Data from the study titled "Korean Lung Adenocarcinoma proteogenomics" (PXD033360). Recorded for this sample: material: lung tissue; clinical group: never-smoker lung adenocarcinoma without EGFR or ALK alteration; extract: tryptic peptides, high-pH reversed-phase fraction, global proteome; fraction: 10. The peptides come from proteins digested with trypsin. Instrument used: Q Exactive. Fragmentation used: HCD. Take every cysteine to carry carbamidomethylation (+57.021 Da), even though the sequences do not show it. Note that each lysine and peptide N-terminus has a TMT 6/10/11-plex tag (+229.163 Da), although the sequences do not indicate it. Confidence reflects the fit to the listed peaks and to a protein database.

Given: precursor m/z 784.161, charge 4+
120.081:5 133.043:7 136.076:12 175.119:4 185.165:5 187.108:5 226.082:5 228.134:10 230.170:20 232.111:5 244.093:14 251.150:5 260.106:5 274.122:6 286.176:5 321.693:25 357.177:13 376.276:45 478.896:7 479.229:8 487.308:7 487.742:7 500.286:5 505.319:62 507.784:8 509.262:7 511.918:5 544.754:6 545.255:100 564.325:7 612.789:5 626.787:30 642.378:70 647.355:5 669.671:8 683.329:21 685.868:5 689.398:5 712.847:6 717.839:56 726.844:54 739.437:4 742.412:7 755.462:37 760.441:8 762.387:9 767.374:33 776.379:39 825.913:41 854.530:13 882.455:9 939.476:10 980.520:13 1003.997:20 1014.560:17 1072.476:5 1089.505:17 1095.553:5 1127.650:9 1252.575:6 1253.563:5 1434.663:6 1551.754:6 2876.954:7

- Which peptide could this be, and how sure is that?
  {"RMPCAEDYLSVVLNQ(+0.98)LCVLHEK": 0.90, "RMPCAEDYLSVVLN(+0.98)QLCVLHEK": 0.05}
The doubt is over which residue is modified.

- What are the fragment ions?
  imm C(cam) (133.043), imm Y (136.076), int. SV (187.108), int. LN (228.134), cleaved tag (230.170), int. CV-CO (232.111), int. NQ(+0.98) (244.093), int. LH (251.150), int. CV (260.106), int. LC (274.122), int. SVV (286.176), y3++ (321.693), int. LNQ(+0.98) (357.177), y1 (376.276), b6-NH3++ (479.229), y2-H2O (487.308), b6++ (487.742), b2-NH3 (500.286), y2 (505.319), y6++ (507.784), b7++ (545.255), y7++ (564.325), b8++ (626.787), y3 (642.378), b9++ (683.329), y9++ (685.868), b10-H2O++ (717.839), b10++ (726.844), y10++ (742.412), y4 (755.462), b11-H2O++ (767.374), b11++ (776.379), b12++ (825.913), y5 (854.530), b13++ (882.455), b14++ (939.476), b15++ (1003.997), y6 (1014.560), b7-NH3 (1072.476), b7 (1089.505), y7 (1127.650), b8 (1252.575), b10-H2O (1434.663), b11 (1551.754)

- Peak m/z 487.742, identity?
  That's b6++ at m/z 487.742, in other words the first 6 residues (RMPCAE), charge 2+.